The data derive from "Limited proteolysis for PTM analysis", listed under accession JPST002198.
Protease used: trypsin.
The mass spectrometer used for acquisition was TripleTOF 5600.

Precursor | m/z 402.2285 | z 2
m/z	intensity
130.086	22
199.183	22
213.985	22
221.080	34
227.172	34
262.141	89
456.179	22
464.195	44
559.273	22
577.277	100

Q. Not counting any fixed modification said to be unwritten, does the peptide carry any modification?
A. None.

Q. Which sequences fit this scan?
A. IILSDDK - near certain, 98%

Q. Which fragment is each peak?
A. y2 at 262.141, y4 at 464.195, y5 at 577.277, b2 at 227.172, y1-17 at 130.086, y5-18 at 559.273, a2 at 199.183

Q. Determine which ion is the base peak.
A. For m/z 577.277, the assignment is y5: the last 5 residues (LSDDK), charge 1+.

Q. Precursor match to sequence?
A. The theoretical value, m/z 402.2291, yields a relative error of -1.5 ppm.